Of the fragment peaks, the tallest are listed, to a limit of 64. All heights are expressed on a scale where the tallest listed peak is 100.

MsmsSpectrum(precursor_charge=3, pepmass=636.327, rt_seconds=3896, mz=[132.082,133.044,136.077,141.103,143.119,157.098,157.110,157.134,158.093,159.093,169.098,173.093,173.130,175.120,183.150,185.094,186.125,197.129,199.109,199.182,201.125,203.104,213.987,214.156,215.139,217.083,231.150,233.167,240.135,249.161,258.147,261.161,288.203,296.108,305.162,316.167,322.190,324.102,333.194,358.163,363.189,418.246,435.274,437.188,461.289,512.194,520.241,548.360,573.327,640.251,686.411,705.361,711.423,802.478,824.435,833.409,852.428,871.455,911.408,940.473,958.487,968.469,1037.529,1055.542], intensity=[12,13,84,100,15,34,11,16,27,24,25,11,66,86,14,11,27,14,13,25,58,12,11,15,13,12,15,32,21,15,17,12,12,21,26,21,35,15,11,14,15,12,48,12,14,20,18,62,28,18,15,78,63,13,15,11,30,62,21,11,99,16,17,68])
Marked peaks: imm(C(cam)) at 133.044; imm(Y) at 136.077; int(GV) at 157.098; y1-H2O at 157.110; y1-NH3 at 158.093; int(VT-CO) at 173.130; y1 at 175.120; int(PS) at 185.094; b1 at 186.125; int(VT) at 201.125; int(TD) at 217.083; int(LF-CO) at 233.167; int(GVT-H2O) at 240.135; int(GVT) at 258.147; int(LF) at 261.161; int(C[+57.0215]Y-CO) at 296.108; y2-NH3 at 305.162; b2-NH3 at 316.167; y2 at 322.190; int(C[+57.0215]Y) at 324.102; b2 at 333.194; y3-NH3 at 418.246; y3 at 435.274; int(C[+57.0215]YL) at 437.188; y4 at 548.360; b6 at 705.361; y5 at 711.423; a7 at 824.435; b7 at 852.428; y6 at 871.455; y7-H2O at 940.473; y7 at 958.487; y8-H2O at 1037.529; y8 at 1055.542
Putative peptide: [+57.0215]-KFGVTDFPSC[+57.0215]YLLFR - 0.80; alternatively K[+57.0215]FGVTDFPSC[+57.0215]YLLFR - 0.10
Too few site-determining ions to place the modification firmly.
Protein: Sulfhydryl oxidase 1 (QSOX1, O00391)
Protein positions: 228-242

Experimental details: Sampled organism(s): Homo sapiens. Sample conditions: strain: MDA-MB-231; material: conditioned medium (secretome); health: breast cancer; time: 48 h conditioning. Protease used: trypsin. The mass spectrometer was Q Exactive HF.